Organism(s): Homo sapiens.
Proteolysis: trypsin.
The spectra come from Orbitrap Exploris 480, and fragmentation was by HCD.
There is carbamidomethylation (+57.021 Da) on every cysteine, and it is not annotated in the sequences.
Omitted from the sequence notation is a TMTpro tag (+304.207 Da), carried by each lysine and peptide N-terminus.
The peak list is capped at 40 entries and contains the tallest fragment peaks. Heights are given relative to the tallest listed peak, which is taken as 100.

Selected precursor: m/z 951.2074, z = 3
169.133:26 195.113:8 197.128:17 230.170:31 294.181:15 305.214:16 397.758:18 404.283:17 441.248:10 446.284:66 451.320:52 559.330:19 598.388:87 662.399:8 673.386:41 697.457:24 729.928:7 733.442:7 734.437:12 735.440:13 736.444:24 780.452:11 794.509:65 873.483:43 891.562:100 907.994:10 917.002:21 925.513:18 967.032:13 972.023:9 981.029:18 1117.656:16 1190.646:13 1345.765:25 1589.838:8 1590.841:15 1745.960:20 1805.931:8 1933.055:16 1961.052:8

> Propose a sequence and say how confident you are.
VSLERLDLDLTADSQPPVFK [secure]

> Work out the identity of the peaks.
169.13 int. PV-CO, 195.11 int. PP, 197.13 int. PV, 294.18 int. PPV, 305.21 cleaved tag, 397.76 y4^2, 404.28 b1, 441.25 int. PPVF, 446.28 y5^2, 451.32 y1, 559.33 b7^2, 598.39 y2, 673.39 b9^2, 697.46 y3, 729.93 b10^2, 733.44 b4, 780.45 b11^2, 794.51 y4, 873.48 b13^2, 891.56 y5, 907.99 b14-H2O^2, 917.00 b14^2, 972.02 b15-H2O^2, 981.03 b15^2, 1117.66 b7, 1345.77 b9, 1745.96 b13, 1933.06 a15, 1961.05 b15

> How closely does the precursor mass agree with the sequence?
Taking 951.2069 as the calculated m/z, the error equals +0.5 ppm.